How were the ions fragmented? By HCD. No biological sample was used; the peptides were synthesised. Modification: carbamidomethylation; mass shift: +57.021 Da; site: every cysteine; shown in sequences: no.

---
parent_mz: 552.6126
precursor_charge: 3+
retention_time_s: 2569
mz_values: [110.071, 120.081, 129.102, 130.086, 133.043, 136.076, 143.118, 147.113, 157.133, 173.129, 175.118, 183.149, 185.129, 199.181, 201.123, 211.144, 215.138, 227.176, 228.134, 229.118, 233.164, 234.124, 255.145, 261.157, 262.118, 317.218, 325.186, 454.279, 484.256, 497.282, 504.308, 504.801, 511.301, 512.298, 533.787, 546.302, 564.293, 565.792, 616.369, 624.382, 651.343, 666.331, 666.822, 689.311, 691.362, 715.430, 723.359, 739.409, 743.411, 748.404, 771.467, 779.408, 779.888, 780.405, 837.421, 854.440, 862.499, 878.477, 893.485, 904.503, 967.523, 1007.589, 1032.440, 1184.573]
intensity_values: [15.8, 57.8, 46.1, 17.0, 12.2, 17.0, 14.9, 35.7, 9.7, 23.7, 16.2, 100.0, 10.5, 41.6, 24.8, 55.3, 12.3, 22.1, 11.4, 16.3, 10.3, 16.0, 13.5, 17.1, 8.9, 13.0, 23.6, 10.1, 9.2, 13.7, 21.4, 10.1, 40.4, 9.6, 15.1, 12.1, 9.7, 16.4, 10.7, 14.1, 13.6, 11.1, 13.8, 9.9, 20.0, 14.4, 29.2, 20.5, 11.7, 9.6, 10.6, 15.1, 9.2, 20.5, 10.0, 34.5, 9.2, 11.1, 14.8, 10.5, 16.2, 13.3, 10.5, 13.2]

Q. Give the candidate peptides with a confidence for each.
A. PLNFGCLDDIGHGIK, probability 0.99

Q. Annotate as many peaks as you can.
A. 147.113 y1; 317.218 y3; 454.279 y4; 511.301 y5; 624.382 y6; 739.409 y7; 854.440 y8; 967.523 y9; 484.256 y9^2+; 1184.573 y11; 666.331 y12^2+; 723.359 y13^2+; 779.888 y14^2+; 211.144 b2; 325.186 b3; 689.311 b6; 1032.440 b9; 129.102 y1-H2O; 130.086 y1-NH3; 837.421 y8-NH3; 183.149 a2; 201.123 internal LD-CO; 228.134 internal LN; 229.118 internal LD; 234.124 internal NF-CO; 262.118 internal NF; 110.071 imm H; 120.081 imm F; 133.043 imm C(cam)

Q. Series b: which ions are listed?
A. b2, b3, b6 and b9.